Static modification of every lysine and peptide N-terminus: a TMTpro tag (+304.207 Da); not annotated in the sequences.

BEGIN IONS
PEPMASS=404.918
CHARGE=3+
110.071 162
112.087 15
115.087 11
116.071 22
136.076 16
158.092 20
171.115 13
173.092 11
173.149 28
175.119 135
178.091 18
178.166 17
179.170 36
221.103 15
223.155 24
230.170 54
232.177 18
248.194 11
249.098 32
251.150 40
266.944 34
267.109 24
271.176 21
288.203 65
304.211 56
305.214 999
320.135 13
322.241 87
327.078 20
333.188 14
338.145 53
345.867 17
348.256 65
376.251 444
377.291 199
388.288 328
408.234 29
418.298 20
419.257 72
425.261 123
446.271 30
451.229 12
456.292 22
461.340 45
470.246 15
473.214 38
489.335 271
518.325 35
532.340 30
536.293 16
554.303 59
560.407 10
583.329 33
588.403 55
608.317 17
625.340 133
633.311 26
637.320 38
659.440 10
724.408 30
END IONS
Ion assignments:
- 110.071: imm. H
- 112.087: imm. R-NH3
- 158.092: y1-NH3
- 175.119: y1
- 223.155: int(HL-CO)
- 249.098: int(EH-H2O)
- 251.150: int(HL)
- 267.109: int(EH)
- 271.176: y2-NH3
- 288.203: y2
- 305.214: tag ion
- 320.135: int(AEH-H2O)
- 338.145: int(AEH)
- 348.256: a1
- 376.251: b1
- 408.234: y3-NH3
- 425.261: y3
- 451.229: int(AEHL)
- 461.340: a2
- 489.335: b2
- 536.293: y4-H2O
- 554.303: y4
- 560.407: a3
- 588.403: b3
- 608.317: y5-NH3
- 625.340: y5
- 659.440: b4
- 724.408: y6
Top hit: ALVAEHLR [secure, 99%]
Elemental formula: C48[13C]7H94N14[15N]2O14
Bonds covered: 7 of 7
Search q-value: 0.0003
Protein: FERM domain-containing protein 4B (Frmd4b, Q920B0)
Location: 894-901
Precursor neutral mass: 1211.732 Da

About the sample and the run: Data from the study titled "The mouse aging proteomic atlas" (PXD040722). organism=Mus musculus. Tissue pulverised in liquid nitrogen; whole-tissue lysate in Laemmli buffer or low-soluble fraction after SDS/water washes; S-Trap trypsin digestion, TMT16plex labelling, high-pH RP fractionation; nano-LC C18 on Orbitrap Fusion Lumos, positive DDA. Sample conditions: strain: C57BL/6J; genotype: wild type; mixed in run: ages 6, 15, 24 and 30 months. Digestion protease: trypsin. Recorded on Orbitrap Fusion Lumos.